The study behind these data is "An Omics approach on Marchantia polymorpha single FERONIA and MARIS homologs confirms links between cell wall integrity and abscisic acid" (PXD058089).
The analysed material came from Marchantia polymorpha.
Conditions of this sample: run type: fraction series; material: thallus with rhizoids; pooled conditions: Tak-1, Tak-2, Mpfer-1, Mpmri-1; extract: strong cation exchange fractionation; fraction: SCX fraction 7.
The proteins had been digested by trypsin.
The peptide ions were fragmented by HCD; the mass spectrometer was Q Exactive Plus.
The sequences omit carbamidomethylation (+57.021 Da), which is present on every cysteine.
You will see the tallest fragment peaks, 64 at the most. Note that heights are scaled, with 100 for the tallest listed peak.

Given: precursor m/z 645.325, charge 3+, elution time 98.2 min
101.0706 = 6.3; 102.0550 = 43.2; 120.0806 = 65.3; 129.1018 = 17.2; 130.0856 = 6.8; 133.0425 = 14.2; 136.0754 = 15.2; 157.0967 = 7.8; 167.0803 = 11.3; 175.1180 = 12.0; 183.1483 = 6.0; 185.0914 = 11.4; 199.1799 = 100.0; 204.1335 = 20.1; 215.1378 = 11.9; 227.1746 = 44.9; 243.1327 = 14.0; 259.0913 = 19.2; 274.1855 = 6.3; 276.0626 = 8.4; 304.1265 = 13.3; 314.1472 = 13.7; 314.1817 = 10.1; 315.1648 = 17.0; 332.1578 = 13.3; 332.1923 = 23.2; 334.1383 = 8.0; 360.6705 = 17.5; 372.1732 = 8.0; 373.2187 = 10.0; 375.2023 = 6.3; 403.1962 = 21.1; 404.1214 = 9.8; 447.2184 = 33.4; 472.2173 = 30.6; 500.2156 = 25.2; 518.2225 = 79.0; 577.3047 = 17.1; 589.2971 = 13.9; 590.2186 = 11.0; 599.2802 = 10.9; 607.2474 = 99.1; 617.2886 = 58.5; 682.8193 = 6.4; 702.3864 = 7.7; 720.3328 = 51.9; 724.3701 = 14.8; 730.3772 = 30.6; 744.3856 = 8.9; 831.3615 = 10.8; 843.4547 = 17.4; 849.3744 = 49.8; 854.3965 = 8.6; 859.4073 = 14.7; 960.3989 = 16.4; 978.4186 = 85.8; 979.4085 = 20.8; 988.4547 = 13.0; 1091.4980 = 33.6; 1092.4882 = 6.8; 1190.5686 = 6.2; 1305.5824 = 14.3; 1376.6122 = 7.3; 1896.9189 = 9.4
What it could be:
- LLPSFADVIEEICDQGK (confidence 0.99)
Modified residues: only the fixed ones
Formula: C85H136N20O29S
Calculated monoisotopic mass: 1932.9503 Da
Backbone bonds with an ion: 11 of 16
Neutral mass: 1932.953 Da
Residues the ladder does not order: P3-A6, G16-K17
Annotation:
101.0706 → immonium Q
102.0550 → immonium E
120.0806 → immonium F
129.1018 → y1-H2O
130.0856 → y1-NH3
133.0425 → immonium C(cam)
157.0967 → int PS-CO
167.0803 → int PS-H2O
185.0914 → int PS
199.1799 → a2
204.1335 → y2
215.1378 → int IE-CO
227.1746 → b2
243.1327 → int IE
259.0913 → int EE
276.0626 → int CD
304.1265 → y5 2+
314.1472 → int PSF-H2O
314.1817 → y3-H2O
315.1648 → y3-NH3
332.1578 → int PSF
332.1923 → y3
334.1383 → int FAD
360.6705 → y6 2+
372.1732 → int IEE
403.1962 → int PSFA
404.1214 → int CDQ
447.2184 → y4
518.2225 → int PSFAD
590.2186 → y5-NH3
607.2474 → y5
617.2886 → int PSFADV
720.3328 → y6
744.3856 → b7
831.3615 → y7-H2O
843.4547 → b8
849.3744 → y7
854.3965 → y15 2+
960.3989 → y8-H2O
978.4186 → y8
1091.4980 → y9
1190.5686 → y10
1305.5824 → y11